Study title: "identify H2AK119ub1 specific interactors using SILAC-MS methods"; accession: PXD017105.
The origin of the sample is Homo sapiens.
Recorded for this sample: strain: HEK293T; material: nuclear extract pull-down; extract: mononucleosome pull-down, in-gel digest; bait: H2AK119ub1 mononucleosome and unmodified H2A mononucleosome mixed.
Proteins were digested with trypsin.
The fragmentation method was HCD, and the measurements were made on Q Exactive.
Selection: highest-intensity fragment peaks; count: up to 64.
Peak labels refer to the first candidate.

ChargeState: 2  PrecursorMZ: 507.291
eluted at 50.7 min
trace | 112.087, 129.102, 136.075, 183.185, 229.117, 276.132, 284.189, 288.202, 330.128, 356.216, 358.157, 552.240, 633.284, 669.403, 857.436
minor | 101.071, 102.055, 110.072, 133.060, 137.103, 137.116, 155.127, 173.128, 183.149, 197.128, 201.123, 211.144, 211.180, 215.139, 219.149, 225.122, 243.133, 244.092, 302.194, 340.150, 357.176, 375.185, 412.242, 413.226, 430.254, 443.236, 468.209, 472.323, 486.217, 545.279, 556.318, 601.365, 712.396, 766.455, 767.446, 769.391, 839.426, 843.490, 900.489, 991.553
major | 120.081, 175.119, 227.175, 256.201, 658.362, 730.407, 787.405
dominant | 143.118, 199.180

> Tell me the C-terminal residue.
That is lysine (K).

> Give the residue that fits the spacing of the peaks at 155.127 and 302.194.
Here the gap is 147.067, a match for phenylalanine (F) with its residue mass of 147.068.

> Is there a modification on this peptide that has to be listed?
Reportable modification: yes; a heavy SILAC label on K8.

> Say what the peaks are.
155.127	y(1)
302.194	y(2)
430.254	y(3)
545.279	y(4)
658.362	y(5)
787.405	y(6)
900.489	y(7)
227.175	b(2)
356.216	b(3)
137.116	y(1)-18
412.242	y(3)-18
413.226	y(3)-17
769.391	y(6)-18
199.180	a(2)
340.150	int. ELD-18
357.176	int. LDQ
358.157	int. ELD
486.217	int. ELDQ
101.071	Imm-Q
102.055	Imm-E
120.081	Imm-F

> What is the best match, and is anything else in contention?
ILELDQFK[+8.0142]
How sure: 0.99

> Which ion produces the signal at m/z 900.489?
Ion y(7) is the peak at m/z 900.489: the last 7 residues (LELDQFK), charge 1+.

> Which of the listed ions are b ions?
b2 and b3.

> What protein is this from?
X-ray repair cross-complementing protein 6 (XRCC6, P12956), residues 116 to 123.

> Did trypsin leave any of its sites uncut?
None present.